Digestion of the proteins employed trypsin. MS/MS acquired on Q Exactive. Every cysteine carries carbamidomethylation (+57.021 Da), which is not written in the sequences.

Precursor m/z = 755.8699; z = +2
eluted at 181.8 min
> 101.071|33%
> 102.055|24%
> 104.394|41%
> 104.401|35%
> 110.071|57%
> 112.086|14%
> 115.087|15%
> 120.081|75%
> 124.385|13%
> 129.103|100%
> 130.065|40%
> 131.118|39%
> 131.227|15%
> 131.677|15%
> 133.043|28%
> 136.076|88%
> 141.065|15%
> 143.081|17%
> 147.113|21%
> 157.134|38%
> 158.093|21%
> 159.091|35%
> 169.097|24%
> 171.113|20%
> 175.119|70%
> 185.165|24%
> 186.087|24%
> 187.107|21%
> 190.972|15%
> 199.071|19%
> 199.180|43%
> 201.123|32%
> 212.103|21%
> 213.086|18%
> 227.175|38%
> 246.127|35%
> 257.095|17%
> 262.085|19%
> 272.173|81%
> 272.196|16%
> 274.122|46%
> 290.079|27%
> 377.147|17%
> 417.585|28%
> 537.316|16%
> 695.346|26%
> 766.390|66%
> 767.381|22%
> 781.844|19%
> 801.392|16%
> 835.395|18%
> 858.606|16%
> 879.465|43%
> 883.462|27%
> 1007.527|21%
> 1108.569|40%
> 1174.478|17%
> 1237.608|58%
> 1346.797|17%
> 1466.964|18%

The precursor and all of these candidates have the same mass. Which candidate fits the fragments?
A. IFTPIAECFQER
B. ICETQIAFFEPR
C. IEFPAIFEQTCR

Candidate B.

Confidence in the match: 99%
Annotated peaks: 272.173 is y2, 120.081 is immonium F, 175.119 is y1, 766.390 is y6, 1237.608 is y10, 274.122 is b2, 879.465 is y7, 1108.569 is y9, 246.127 is a2, 101.071 is immonium Q, 133.043 is immonium C(cam), 695.346 is y5, 102.055 is immonium E, 1007.527 is y8, 158.093 is y1-NH3, 112.086 is immonium R-NH3